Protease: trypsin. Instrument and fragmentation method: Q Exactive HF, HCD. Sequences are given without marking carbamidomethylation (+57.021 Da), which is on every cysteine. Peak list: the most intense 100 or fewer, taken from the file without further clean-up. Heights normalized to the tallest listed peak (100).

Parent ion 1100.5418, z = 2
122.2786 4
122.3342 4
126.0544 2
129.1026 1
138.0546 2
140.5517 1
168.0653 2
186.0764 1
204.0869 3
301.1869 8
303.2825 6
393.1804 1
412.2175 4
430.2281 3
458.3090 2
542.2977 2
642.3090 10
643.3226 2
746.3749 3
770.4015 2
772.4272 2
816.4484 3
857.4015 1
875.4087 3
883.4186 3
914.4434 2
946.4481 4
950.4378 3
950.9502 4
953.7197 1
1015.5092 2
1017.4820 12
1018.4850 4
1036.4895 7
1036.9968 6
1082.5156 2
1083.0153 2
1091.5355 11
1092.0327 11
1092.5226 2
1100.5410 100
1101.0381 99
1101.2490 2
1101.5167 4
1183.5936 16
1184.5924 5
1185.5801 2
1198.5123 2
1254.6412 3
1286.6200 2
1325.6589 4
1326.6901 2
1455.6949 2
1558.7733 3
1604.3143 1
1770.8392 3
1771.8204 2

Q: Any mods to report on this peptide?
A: Modifications to report: none.

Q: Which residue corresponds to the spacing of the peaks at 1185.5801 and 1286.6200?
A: The gap comes to 101.0399. The residue that fits is threonine (T), residue mass 101.0477.

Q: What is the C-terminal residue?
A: K, lysine.

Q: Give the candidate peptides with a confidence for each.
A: {"KGEGTTTAEAAPATGSKPDEPGK": "99%"}

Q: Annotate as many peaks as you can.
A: 301.1869 [y3] | 430.2281 [y4] | 642.3090 [y6] | 770.4015 [y7] | 914.4434 [y9] | 1015.5092 [y10] | 1183.5936 [y12] | 1254.6412 [y13] | 1325.6589 [y14] | 1036.4895 [y22++] | 746.3749 [b8] | 875.4087 [b9] | 946.4481 [b10] | 1017.4820 [b11] | 1185.5801 [b13] | 1286.6200 [b14] | 1558.7733 [b17] | 1770.8392 [b19] | 950.4378 [b20++] | 129.1026 [y1-H2O] | 412.2175 [y4-H2O] | 857.4015 [b9-H2O] | 1091.5355 [precursor-H2O++] | 1100.5410 [precursor++] | 1018.4850 [b11 M+1] | 1036.9968 [y22++ M+1] | 1092.0327 [precursor-H2O++ M+1] | 1101.0381 [precursor++ M+1] | 1184.5924 [y12 M+1]

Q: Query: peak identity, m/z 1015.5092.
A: Ion y10 is the peak at m/z 1015.5092: the last 10 residues (TGSKPDEPGK), charge 1+.

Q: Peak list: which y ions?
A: y3, y4, y6, y7, y9, y10, y12, y13, y14 and y22.